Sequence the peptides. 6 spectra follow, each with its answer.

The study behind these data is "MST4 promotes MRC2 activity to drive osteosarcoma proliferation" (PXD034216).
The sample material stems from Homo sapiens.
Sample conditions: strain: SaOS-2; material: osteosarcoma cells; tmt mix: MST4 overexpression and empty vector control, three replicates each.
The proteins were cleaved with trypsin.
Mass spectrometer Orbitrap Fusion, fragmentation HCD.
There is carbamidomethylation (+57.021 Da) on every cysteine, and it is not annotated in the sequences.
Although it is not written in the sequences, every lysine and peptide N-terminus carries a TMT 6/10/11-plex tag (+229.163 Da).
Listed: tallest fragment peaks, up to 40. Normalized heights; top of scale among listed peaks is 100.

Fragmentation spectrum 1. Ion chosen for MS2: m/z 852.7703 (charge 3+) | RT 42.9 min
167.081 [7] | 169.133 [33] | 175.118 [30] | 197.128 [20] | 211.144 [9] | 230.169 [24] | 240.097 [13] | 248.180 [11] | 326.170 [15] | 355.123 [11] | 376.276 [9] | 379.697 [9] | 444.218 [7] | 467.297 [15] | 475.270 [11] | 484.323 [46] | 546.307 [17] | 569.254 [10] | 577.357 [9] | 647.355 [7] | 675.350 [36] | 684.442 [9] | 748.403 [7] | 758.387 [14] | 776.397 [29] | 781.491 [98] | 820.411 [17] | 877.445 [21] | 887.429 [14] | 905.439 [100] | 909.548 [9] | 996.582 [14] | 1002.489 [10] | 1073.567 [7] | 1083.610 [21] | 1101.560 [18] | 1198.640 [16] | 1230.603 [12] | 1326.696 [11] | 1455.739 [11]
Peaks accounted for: 175.118 y1 +R, 484.323 y4 +PLV, 684.442 y6 +SL, 781.491 y7 +P, 909.548 y8 +Q, 996.582 y9 +S, 1083.610 y10 +S, 1198.640 y11 +D, 1326.696 y12 +Q, 1455.739 y13 +E, 475.270 b3 +SGT, 546.307 b4 +A, 675.350 b5 +E, 776.397 b6 +T, 905.439 b7 +E, 1002.489 b8 +P, 1101.560 b9 +V, 1230.603 b10 +E, 467.297 y4-NH3, 758.387 b6-H2O, 887.429 b7-H2O, 647.355 a5, 748.403 a6, 877.445 a7, 1073.567 a9, 169.133 PV-CO internal, 197.128 PV internal, 211.144 LP internal, 326.170 EPV internal, 569.254 PVEQD internal, 230.169 whole tag
Peptide call: SGTAETEPVEQDSSQPSLPLVR, near certain, 99%

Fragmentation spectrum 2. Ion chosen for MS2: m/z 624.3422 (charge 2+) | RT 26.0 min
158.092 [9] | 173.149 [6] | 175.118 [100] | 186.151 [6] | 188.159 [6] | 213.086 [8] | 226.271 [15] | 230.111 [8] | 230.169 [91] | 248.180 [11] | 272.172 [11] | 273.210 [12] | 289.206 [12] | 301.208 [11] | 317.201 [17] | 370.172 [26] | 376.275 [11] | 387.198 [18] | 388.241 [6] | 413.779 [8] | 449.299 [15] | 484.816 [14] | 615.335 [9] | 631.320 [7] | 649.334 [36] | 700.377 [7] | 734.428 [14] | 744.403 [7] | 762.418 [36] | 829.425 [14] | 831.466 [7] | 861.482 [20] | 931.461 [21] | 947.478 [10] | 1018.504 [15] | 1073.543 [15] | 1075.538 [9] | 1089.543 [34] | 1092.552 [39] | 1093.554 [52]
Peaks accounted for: 175.118 y1 +R, 387.198 y3 +PD, 947.478 y9, 301.208 b1 +A, 388.241 b2 +S, 649.334 b5 +SSS, 762.418 b6 +L, 861.482 b7 +V, 158.092 y1-NH3, 370.172 y3-NH3, 631.320 b5-H2O, 744.403 b6-H2O, 273.210 a1, 734.428 a6, 615.335 p-H2O²⁺, 230.169 whole tag
Peptide call: ASSSSLVPDR, near certain, 99%

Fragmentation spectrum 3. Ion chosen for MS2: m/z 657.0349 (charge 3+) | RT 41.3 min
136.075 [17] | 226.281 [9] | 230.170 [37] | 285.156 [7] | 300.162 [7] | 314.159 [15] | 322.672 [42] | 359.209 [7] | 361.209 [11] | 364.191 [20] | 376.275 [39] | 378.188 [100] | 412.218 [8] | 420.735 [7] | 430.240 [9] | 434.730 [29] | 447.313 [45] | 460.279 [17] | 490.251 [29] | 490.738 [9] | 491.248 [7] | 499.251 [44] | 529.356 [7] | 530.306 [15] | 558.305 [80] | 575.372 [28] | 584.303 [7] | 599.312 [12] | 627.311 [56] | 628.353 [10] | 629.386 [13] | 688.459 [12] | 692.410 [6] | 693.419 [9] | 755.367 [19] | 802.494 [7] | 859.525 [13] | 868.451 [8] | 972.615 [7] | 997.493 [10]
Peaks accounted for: 376.275 y1 +K, 447.313 y2 +A, 575.372 y3 +Q, 688.459 y4 +L, 802.494 y5 +N, 859.525 y6 +G, 361.209 b1 +M, 490.251 b2 +E, 627.311 b3 +H, 314.159 b3²⁺, 755.367 b4 +Q, 378.188 b4²⁺, 868.451 b5 +L, 434.730 b5²⁺, 997.493 b6 +E, 499.251 b6²⁺, 584.303 b8²⁺ +LG, 490.738 b6-NH3²⁺, 599.312 a3, 285.156 LGN internal, 230.170 whole tag
Peptide call: MEHQLELGNLQAK, near certain, 99%

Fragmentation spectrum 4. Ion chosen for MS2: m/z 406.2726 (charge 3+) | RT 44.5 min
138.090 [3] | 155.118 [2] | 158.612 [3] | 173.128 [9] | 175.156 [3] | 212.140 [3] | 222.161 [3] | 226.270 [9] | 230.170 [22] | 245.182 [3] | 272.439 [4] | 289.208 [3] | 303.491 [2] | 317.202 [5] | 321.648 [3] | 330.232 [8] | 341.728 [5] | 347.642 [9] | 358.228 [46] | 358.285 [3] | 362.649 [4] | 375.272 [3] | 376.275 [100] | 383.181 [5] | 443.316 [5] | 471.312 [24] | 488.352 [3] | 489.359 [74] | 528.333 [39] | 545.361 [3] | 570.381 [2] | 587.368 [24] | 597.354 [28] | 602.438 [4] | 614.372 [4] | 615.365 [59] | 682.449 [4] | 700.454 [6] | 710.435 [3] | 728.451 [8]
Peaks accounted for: 376.275 y1 +K, 489.359 y2 +L, 245.182 y2²⁺, 602.438 y3 +I, 358.228 b1 +Q, 471.312 b2 +L, 528.333 b3 +G, 615.365 b4 +S, 728.451 b5 +I, 597.354 b4-H2O, 710.435 b5-H2O, 330.232 a1, 443.316 a2, 587.368 a4, 700.454 a5, 230.170 whole tag
Peptide call: QLGSILK, near certain, 98%

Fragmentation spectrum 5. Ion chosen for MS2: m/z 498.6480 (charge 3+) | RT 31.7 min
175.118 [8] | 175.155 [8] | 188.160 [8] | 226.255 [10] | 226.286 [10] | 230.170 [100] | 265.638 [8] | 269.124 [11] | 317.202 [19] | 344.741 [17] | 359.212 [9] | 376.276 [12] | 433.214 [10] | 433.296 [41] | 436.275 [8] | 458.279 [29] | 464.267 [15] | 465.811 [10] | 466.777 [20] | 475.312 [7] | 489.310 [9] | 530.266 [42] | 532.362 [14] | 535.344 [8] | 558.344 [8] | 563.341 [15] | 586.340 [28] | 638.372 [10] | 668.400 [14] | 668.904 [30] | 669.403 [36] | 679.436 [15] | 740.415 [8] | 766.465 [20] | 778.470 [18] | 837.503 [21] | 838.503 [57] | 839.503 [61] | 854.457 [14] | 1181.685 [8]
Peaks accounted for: 376.276 y1 +K, 433.296 y2 +G, 778.470 y5 +PTF, 359.212 b1 +E, 563.341 y3-NH3, 230.170 whole tag
Peptide call: EKPTFGK, very likely, 90%

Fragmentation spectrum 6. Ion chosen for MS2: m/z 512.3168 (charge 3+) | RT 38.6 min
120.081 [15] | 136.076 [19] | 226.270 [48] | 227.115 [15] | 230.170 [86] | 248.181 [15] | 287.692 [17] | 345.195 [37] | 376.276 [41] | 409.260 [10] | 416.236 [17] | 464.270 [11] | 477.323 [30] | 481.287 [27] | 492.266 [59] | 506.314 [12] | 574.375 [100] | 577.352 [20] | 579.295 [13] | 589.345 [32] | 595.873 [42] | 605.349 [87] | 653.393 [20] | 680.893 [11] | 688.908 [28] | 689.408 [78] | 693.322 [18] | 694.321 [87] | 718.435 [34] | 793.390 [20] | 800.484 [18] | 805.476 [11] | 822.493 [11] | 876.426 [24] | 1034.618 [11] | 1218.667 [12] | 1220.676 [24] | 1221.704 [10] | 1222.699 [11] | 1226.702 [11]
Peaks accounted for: 376.276 y1 +K, 477.323 y2 +T, 574.375 y3 +P, 287.692 y3²⁺, 409.260 y5²⁺ +SR, 595.873 y8²⁺ +FII, 345.195 b1 +D, 492.266 b2 +F, 605.349 b3 +I, 718.435 b4 +I, 481.287 b6²⁺ +SR, 800.484 y5-NH3, 464.270 a2, 577.352 a3, 506.314 p-H2O³⁺, 120.081 Imm-F, 230.170 whole tag
Peptide call: DFIISRPTK, near certain, 99%